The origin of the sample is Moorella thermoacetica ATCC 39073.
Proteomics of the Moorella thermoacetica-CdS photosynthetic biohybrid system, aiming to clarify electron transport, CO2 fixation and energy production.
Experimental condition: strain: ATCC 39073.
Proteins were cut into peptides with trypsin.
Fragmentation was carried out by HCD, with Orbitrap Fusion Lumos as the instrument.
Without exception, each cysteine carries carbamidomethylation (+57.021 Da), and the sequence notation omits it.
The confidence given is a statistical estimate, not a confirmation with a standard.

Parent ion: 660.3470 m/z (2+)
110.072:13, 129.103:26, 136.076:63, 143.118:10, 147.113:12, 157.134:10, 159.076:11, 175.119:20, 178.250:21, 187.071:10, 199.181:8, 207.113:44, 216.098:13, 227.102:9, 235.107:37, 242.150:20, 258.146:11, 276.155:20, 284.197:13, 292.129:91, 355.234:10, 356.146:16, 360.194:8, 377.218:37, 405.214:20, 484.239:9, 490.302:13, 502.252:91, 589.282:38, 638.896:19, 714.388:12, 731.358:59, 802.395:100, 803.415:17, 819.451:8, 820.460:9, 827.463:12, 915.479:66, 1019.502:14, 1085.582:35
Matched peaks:
129.103  y1-H2O
136.076  imm. Y
147.113  y1
159.076  internal AS
207.113  a2
227.102  internal PE
235.107  b2
242.150  internal AGL
258.146  y2-H2O
276.155  y2
284.197  internal GLL
292.129  b3
355.234  internal AGLL
356.146  internal PEE
377.218  a4
405.214  b4
484.239  y4-H2O
502.252  y4
589.282  y5
731.358  y7
802.395  y8
1085.582  y11
Leading candidate: YAGLLAAASPEEK - 99%
Calculated monoisotopic mass: 1318.6769 Da | Error: +1.9 ppm | Matched intensity: 73% | Backbone bonds with an ion: 9 of 12 | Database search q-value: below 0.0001 | Protein match: Peptidoglycan glycosyltransferase (Moth_0540, Q2RL19) | Precursor neutral mass: 1318.679 Da | Residues the ladder does not order: Y1-A2, P10-E11